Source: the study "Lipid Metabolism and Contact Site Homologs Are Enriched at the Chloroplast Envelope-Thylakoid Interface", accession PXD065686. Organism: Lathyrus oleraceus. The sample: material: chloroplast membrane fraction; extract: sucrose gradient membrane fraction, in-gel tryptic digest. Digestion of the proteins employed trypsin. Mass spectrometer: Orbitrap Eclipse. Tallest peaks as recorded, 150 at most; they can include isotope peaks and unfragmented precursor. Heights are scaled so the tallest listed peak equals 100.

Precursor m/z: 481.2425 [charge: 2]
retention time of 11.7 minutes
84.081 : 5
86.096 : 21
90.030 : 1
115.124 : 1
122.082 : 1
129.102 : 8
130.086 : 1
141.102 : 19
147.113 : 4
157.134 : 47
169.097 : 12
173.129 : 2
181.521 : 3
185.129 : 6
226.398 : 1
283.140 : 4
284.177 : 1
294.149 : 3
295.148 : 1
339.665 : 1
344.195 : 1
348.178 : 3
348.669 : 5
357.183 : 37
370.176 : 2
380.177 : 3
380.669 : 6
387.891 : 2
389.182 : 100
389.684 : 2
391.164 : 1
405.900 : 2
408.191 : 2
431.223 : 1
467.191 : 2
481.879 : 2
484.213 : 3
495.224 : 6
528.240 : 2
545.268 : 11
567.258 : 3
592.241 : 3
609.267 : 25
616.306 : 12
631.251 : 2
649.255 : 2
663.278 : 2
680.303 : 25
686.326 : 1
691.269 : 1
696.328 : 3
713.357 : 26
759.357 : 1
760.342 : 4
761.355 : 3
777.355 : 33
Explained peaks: 147.11: y_1 +K, 294.15: y_2 +M[Oxidation], 408.19: y_3 +N, 495.22: y_4 +S, 609.27: y_5 +N, 680.30: y_6 +A, 777.36: y_7 +P, 389.18: y_7^2, 185.13: b_2 +AI, 129.10: y_1-H2O, 130.09: y_1-NH3, 344.20: y_3-CH4SO, 391.16: y_3-NH3, 431.22: y_4-CH4SO, 545.27: y_5-CH4SO, 592.24: y_5-NH3, 616.31: y_6-CH4SO, 663.28: y_6-NH3, 713.36: y_7-CH4SO, 357.18: y_7-CH4SO^2, 380.18: y_7-H2O^2, 380.67: y_7-NH3^2, 157.13: a_2, 141.10: internal PA-CO, 169.10: internal PA, 283.14: internal PAN, 484.21: internal PANSN, 631.25: internal PANSNM[Oxidation], 84.08: K-NH3 immonium, 86.10: L/I immonium, 389.68: y_7^2 iso1
Match: AIPANSNM[Oxidation]K
Assignment confidence: firm
PTMs: oxidation on M8
Calculated mass: 960.4699 Da
Intensity explained: 89%
Bond coverage: 7 of 8
Organism: Pisum sativum
Order not shown by the fragments: A1-I2